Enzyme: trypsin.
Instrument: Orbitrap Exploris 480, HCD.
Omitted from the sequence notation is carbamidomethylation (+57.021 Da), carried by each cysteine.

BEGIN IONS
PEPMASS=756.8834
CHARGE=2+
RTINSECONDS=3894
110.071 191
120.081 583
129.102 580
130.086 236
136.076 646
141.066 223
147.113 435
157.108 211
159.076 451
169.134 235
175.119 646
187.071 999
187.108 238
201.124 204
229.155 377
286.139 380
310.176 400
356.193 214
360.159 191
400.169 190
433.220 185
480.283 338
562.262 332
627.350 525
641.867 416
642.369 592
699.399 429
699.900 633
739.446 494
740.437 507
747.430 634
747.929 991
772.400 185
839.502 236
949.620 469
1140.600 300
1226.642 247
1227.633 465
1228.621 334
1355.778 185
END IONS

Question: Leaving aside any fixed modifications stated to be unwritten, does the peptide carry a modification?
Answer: Modified: yes (deamidation on Q7).

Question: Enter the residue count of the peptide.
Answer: Residues: 14.

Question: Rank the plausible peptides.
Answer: {"GEVSGDQ[Deamidated]VIFGIYK": "95%"}

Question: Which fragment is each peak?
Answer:
F immonium	120.081
y(1)-18	129.102
y(1)-17	130.086
Y immonium	136.076
y(1)	147.113
a(2)	159.076
b(2)	187.071
int VS	187.108
b(3)	286.139
y(2)	310.176
y(4)	480.283
y(5)	627.350
y(6)	740.437
y(7)	839.502
y(10)	1140.600
y(11)	1227.633

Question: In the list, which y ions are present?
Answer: y1, y2, y4, y5, y6, y7, y10 and y11.